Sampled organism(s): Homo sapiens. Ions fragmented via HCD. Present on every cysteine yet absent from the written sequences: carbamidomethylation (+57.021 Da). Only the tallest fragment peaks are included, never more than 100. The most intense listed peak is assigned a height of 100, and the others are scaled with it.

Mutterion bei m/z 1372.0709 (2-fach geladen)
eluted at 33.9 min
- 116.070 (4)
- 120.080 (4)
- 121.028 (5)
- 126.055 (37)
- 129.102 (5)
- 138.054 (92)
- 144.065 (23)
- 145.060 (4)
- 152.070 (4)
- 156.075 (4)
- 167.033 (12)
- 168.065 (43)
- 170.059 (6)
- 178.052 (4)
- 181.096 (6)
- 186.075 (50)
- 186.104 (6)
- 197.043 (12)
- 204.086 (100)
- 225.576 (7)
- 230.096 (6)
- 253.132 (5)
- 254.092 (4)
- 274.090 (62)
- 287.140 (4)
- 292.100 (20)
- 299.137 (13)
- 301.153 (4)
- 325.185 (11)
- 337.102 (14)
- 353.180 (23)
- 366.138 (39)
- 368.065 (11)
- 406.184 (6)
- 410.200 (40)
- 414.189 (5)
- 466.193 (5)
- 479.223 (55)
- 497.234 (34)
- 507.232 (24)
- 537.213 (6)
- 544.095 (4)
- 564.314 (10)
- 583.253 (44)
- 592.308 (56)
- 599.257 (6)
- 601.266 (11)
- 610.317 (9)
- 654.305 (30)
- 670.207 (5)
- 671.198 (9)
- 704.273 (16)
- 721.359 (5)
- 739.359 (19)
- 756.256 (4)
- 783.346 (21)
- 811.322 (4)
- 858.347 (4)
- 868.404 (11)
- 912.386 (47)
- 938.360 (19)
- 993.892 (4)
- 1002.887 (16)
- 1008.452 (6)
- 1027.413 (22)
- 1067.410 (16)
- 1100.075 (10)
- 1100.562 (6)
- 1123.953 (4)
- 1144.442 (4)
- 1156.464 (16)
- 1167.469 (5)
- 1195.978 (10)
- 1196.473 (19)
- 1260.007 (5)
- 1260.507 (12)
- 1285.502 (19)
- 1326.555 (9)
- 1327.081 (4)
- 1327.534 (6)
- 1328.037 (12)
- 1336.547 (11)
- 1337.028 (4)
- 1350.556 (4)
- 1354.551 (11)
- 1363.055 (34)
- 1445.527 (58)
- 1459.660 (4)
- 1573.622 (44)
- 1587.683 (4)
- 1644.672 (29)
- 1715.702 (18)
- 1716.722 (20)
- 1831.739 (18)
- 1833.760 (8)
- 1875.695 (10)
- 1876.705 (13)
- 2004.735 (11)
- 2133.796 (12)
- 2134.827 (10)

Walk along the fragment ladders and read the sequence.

Neutral mass 2742.127 Da (precursor m/z 1372.0709, 2+).

Reading from the C-terminal end, the y series starts at water plus a proton (19.018):
y? 406.184: +387.166 = a stretch that the mass alone does not identify
y? 507.232: +101.048 = T
y? 654.305: +147.073 = F
y? 783.346: +129.041 = E
y? 912.386: +129.040 = E
y? 1027.413: +115.027 = D
y? 1156.464: +129.051 = E
y? 1285.502: +129.038 = E
y? 1445.527: +160.025 = C(+57.02)
y? 1573.622: +128.095 = K
y? 1644.672: +71.050 = A
y? 1715.702: +71.030 = A
Mass difference, last y ion to MH+: 1027.43 = a stretch that the mass alone does not identify

The b series goes from the N-terminus, and its starting value is a proton (1.007):
b? 353.180: +352.173 = a stretch that the mass alone does not identify
b? 410.200: +57.020 = G
b? 497.234: +87.034 = S
b? 610.317: +113.083 = L/I
b? 739.359: +129.042 = E
b? 868.404: +129.045 = E
b? 1587.683: +719.279 = a stretch that the mass alone does not identify
b? 1716.722: +129.039 = E
b? 1831.739: +115.017 = D

Between the cleavages of b 868.404 and y 1715.702, by the precursor mass: 160.04 = C(+57.02)

What the steps support is {352.173}GSLEECAAKCEEDEEFT{387.166}; they leave the rest open. Mass does not tell L from I, so L stands for either.

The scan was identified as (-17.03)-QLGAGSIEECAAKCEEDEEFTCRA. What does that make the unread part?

The gap of 352.173 is (-17.03)-QLGA, calculated 352.175.
The gap of 387.166 is C(+57.02)RA, calculated 387.169.
The peptide's calculated mass is 2742.121 Da.

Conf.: high, 99%
Fragment ions:
- 120.080: imm(F)
- 145.060: internal-GS
- 325.185: a4
- 353.180: b4
- 406.184: y3
- 410.200: b5
- 479.223: b6-H2O
- 497.234: b6
- 507.232: y4
- 592.308: b7-H2O
- 610.317: b7
- 654.305: y5
- 721.359: b8-H2O
- 739.359: b8
- 783.346: y6
- 858.347: y14++
- 868.404: b9
- 912.386: y7
- 938.360: y15++
- 993.892: y16-H2O++
- 1002.887: y16++
- 1027.413: y8
- 1067.410: y17++
- 1123.953: y18++
- 1156.464: y9
- 1167.469: y19++
- 1195.978: y20++
- 1196.473: y20++ M+1
- 1260.007: y22++
- 1260.507: y22++ M+1
- 1285.502: y10
- 1327.534: b23++
- 1328.037: b23++ M+1
- 1363.055: precursor-H2O++
- 1445.527: y11
- 1573.622: y12
- 1587.683: b15
- 1644.672: y13
- 1715.702: y14
- 1716.722: b16
- 1831.739: b17
- 2133.796: y17